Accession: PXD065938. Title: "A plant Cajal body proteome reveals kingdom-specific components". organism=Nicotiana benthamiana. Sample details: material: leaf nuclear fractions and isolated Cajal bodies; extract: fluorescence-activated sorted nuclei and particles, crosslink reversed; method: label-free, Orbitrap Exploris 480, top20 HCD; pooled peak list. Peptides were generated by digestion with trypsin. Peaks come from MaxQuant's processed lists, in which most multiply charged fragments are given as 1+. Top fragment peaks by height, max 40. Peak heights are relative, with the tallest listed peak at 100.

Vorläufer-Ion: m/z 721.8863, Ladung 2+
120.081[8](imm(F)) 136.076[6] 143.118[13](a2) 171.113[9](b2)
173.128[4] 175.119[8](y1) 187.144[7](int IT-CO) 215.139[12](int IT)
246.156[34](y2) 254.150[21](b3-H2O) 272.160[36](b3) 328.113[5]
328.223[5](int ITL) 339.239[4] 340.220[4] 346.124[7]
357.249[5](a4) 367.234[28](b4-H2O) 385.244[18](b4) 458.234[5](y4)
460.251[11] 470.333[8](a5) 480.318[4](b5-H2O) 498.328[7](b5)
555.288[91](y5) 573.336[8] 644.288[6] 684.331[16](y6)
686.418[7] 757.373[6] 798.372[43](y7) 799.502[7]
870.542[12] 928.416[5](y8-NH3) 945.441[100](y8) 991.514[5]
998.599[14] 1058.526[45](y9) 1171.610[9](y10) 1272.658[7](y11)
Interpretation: GITLLFNEPPDAR
Reliability: near certain
Modifications: none | Calculated monoisotopic mass: 1441.7565 Da | Error: +1.1 ppm | Matched intensity: 84% | Bond coverage: 10 of 12 | Observed mass: 1441.758 Da | Residues the ladder does not order: G1-I2, P10-D11